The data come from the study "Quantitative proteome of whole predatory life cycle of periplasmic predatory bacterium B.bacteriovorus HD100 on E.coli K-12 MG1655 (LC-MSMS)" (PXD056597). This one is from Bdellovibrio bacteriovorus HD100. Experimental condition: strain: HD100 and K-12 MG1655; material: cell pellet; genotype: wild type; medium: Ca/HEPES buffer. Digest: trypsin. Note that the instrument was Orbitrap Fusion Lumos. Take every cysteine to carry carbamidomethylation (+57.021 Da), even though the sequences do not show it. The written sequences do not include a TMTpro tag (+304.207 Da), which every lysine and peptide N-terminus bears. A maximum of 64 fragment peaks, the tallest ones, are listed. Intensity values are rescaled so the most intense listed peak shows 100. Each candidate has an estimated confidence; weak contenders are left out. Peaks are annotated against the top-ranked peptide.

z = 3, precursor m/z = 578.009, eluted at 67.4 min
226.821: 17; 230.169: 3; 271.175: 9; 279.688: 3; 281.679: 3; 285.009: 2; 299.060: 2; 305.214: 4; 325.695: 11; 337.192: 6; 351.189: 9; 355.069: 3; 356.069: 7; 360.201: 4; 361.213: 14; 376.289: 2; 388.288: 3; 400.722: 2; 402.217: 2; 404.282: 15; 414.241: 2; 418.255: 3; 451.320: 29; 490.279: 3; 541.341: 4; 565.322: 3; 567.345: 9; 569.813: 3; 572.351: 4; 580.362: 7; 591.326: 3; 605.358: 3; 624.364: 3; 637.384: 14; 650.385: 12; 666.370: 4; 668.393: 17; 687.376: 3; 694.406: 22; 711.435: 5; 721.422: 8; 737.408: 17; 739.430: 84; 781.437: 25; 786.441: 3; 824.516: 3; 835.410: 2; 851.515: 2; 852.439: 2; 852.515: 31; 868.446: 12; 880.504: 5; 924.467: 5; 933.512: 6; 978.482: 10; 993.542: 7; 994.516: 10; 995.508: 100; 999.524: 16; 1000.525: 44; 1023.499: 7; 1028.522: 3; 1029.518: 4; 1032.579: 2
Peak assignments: 739.430 is b4, 852.515 is b5, 451.320 is y1, 781.437 is y5, 694.406 is y4, 668.393 is b3, 404.282 is b1, 637.384 is y3, 650.385 is b3-H2O, 567.345 is b2, 721.422 is b4-H2O, 580.362 is y2, 711.435 is a4, 880.504 is y6, 305.214 is cleaved tag, 824.516 is a5, 281.679 is y2-H2O++, 376.289 is a1
Peptide call: VYTAIVSGGEK, probability 0.99
Molecular formula: C66[13C]14H132N14[15N]4O23 | Intensity explained: 44% | Backbone bonds with an ion: 10 of 10 | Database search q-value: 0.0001 | Species: Bdellovibrio bacteriovorus | Precursor neutral mass: 1731.005 Da | Order not fixed by the main ion series: none